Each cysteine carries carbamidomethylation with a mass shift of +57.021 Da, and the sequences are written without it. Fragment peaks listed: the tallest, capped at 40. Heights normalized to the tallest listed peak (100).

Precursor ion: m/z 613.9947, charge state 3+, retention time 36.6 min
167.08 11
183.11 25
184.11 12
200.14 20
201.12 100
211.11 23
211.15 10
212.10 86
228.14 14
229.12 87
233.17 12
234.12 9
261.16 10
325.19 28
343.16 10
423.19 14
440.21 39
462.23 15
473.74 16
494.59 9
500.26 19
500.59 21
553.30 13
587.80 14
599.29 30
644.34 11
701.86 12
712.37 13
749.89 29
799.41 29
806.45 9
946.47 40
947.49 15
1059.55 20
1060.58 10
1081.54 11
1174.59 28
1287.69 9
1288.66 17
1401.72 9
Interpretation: EVIPNIDIFSLHNSNK (confident, 99%)
PTMs: none
Chemical formula: C82H130N22O26
Explained intensity: 83%
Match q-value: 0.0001
Measured neutral mass: 1838.962 Da
Peak labels:
261.16: y2
462.23: y4
599.29: y5
712.37: y6
799.41: y7
946.47: y8
473.74: y8++
1059.55: y9
1174.59: y10
587.80: y10++
1287.69: y11
644.34: y11++
1401.72: y12
749.89: y13++
500.26: y13+++
229.12: b2
553.30: b5
211.11: b2-H2O
201.12: a2
184.11: internal-PN-CO
200.14: internal-NI-CO
211.15: internal-IP
212.10: internal-PN
228.14: internal-NI
325.19: internal-IPN
343.16: internal-NID
440.21: internal-PNID
500.59: y13+++ iso1

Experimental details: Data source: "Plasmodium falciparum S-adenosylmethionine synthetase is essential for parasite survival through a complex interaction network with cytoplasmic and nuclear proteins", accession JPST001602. Recorded for this sample: organism: Plasmodium falciparum; strain: NF54; extract: streptavidin pull-down of biotinylated proteins; method: nanoLC-MS/MS Orbitrap Exploris 480 DDA positive mode. The proteins had been digested by trypsin. Fragmentation | HCD.